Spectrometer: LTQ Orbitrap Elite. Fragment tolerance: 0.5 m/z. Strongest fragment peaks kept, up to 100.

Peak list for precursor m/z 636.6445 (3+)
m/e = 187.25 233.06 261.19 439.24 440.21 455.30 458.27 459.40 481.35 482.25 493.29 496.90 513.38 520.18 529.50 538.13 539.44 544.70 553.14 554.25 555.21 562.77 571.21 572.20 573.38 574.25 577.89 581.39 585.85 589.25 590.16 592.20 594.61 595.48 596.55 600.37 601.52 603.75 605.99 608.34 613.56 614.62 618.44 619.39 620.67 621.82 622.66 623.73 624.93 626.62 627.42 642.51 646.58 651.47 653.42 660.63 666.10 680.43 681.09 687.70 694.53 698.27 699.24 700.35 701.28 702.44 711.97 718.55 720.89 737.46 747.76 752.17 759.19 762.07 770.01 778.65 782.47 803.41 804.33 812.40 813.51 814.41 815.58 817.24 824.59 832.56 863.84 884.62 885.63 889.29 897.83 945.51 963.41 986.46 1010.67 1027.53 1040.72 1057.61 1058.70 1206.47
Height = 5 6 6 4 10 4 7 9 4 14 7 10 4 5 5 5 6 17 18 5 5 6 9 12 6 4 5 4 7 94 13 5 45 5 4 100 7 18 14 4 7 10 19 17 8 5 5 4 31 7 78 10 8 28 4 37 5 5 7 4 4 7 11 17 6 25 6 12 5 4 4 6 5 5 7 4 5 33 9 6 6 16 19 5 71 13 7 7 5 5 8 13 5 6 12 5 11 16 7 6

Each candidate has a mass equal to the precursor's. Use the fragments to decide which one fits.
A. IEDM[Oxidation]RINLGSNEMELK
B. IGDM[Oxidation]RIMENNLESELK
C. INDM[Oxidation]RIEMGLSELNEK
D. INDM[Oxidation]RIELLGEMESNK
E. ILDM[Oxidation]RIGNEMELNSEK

B, peptide IGDM[Oxidation]RIMENNLESELK. How many b and y ions does each candidate match? 8 for A, 12 for B, 7 for C, 8 for D and 7 for E.

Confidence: 95%
Annotation: 459.40 [y4-17]; 571.21 [b5-18]; 572.20 [b5-17]; 589.25 [b5]; 590.16 [b5 M+1]; 603.75 [y10^2]; 651.47 [y11-18^2]; 660.63 [y11^2]; 702.44 [b6]; 718.55 [y6]; 815.58 [y7-17 or b7-18]; 832.56 [y7]; 897.83 [y15^2]; 1057.61 [y9-18]; 1058.70 [y9-18 M+1]